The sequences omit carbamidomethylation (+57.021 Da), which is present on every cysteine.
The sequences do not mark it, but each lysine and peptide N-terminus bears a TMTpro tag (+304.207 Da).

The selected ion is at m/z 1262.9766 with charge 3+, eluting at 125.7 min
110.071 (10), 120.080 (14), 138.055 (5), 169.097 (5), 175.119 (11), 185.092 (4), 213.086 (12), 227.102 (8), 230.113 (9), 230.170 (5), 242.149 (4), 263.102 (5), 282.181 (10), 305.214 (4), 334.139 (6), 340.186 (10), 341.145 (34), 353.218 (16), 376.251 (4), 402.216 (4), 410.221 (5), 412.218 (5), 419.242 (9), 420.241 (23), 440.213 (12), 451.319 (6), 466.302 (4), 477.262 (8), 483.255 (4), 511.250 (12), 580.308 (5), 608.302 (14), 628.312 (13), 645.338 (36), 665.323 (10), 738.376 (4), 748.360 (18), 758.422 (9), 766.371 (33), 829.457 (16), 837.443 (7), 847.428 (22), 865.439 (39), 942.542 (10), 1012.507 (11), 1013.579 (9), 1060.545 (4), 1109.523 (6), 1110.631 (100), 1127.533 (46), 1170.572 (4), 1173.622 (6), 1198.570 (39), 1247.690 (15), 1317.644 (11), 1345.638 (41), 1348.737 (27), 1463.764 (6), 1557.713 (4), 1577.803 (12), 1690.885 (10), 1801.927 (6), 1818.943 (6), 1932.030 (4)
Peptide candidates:
1) DGMGTVFDAFPDQVAIQLNDTHPALAIPELMR (99%)
Error: -0.0 ppm
Bond coverage: 26 of 31
Source protein: Glycogen phosphorylase, liver form (Pygl, Q9ET01)
Location: 321-352
Protein's organism: Mus musculus
Marked peaks: H immonium 110.071, F immonium 120.080, int. PA 169.097, y1 175.119, int. PD-CO 185.092, int. PD 213.086, int. PE 227.102, int. IQ 242.149, int. FD 263.102, int. PAL 282.181, intact tag 305.214, int. FDA 334.139, int. IPE 340.186, int. PDQ 341.145, int. PALA 353.218, y3-NH3 402.216, y3 419.242, b1 420.241, int. PDQV 440.213, int. PALAI 466.302, b2 477.262, int. PDQVA 511.250, a3 580.308, b3 608.302, y5-NH3 628.312, y5 645.338, b4 665.323, a5 738.376, b5-H2O 748.360, y6 758.422, b5 766.371, y7 829.457, y15-NH3^2 837.443, b6-H2O 847.428, b6 865.439, y8 942.542, b7 1012.507, y9 1013.579, y29^3 1060.545, b8-H2O 1109.523, y10 1110.631, b8 1127.533, a9 1170.572, b9 1198.570, y11 1247.690, a10 1317.644, b10 1345.638, y12 1348.737, y13 1463.764, b12 1557.713, y14 1577.803, y15 1690.885, y16-NH3 1801.927, y16 1818.943, y17 1932.030

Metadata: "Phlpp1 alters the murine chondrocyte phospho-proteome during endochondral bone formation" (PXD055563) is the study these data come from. In terms of species, the sample is from Mus musculus. The protease used was trypsin. The instrument used was Orbitrap Fusion Lumos.